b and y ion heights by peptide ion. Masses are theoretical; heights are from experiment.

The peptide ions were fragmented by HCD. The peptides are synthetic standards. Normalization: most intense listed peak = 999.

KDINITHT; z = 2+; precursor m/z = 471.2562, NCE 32
(120.066,50) [y1]
(244.129,210) [b2]
(257.124,759) [y2]
(357.213,130) [b3]
(358.172,330) [y3]
(411.727,90) [b7(2+)]
(471.256,999) [y4]
(584.340,150) [b5]
(585.299,200) [y5]
(685.388,290) [b6]
(698.383,270) [y6]
(813.410,480) [y7]

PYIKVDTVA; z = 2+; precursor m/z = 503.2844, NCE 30
(189.123,310) [y2]
(261.123,899) [b2]
(290.171,30) [y3]
(358.703,140) [b6(2+)]
(374.207,270) [b3]
(409.226,500) [b7(2+)]
(458.761,360) [b8(2+)]
(502.302,170) [b4]
(601.371,240) [b5]
(632.361,280) [y6]
(716.398,340) [b6]
(745.445,569) [y7]
(817.445,999) [b7]
(908.509,330) [y8]
(916.514,150) [b8]

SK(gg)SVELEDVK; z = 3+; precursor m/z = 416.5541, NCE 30
(147.113,509) [y1]
(209.108,20) [b3(2+)]
(246.181,999) [y2]
(258.642,20) [b4(2+)]
(302.171,70) [y5(2+)]
(323.164,10) [b5(2+)]
(330.177,450) [b2]
(361.208,360) [y3]
(417.209,699) [b3]
(490.251,699) [y4]
(516.278,200) [b4]
(603.335,879) [y5]
(645.320,260) [b5]
(732.377,769) [y6]
(758.404,40) [b6]
(831.446,40) [y7]
(918.478,80) [y8]

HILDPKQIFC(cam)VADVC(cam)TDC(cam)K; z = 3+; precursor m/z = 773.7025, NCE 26
(147.113,42) [y1]
(251.150,383) [b2]
(307.143,191) [y2]
(416.737,85) [b7(2+)]
(473.279,106) [b8(2+)]
(479.261,595) [b4]
(546.814,106) [b9(2+)]
(626.829,149) [b10(2+)]
(676.363,170) [b11(2+)]
(683.249,170) [y5]
(711.882,64) [b12(2+)]
(769.395,170) [b13(2+)]
(782.317,234) [y6]
(818.929,64) [b14(2+)]
(872.397,85) [y14(2+)]
(897.344,234) [y7]
(898.945,64) [b15(2+)]
(920.923,999) [y15(2+)]
(968.381,383) [y8]
(978.437,106) [y16(2+)]
(1006.982,85) [b17(2+)]
(1034.979,404) [y17(2+)]
(1067.450,149) [y9]
(1091.521,85) [y18(2+)]
(1227.480,234) [y10]
(1374.549,213) [y11]

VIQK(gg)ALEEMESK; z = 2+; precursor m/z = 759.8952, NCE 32
(147.113,140) [y1]
(213.160,240) [b2]
(234.145,370) [y2]
(341.218,140) [b3]
(363.187,140) [y3]
(494.228,240) [y4]
(583.356,60) [b4]
(589.790,70) [y9(2+)]
(623.271,250) [y5]
(653.819,190) [y10(2+)]
(654.393,50) [b5]
(710.361,130) [y11(2+)]
(752.313,440) [y6]
(865.397,559) [y7]
(936.434,999) [y8]
(1178.572,539) [y9]
(1306.631,260) [y10]

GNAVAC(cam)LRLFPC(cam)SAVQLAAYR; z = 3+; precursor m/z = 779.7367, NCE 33
(172.072,609) [b2]
(175.119,149) [y1]
(243.109,678) [b3]
(338.182,57) [y2]
(342.177,69) [b4]
(409.219,92) [y3]
(480.257,218) [y4]
(593.341,230) [y5]
(600.321,34) [b11(2+)]
(618.314,92) [y11(2+)]
(691.848,11) [y12(2+)]
(721.399,344) [y6]
(820.468,207) [y7]
(826.440,80) [y14(2+)]
(842.430,69) [b8]
(882.983,92) [y15(2+)]
(891.505,103) [y8]
(955.514,80) [b9]
(962.998,310) [y16(2+)]
(978.537,218) [y9]
(998.516,999) [y17(2+)]
(1048.051,299) [y18(2+)]
(1083.569,115) [y19(2+)]
(1102.583,207) [b10]
(1138.567,103) [y10]
(1235.620,344) [y11]
(1382.688,34) [y12]
(1495.773,23) [y13]
(1517.735,11) [b14]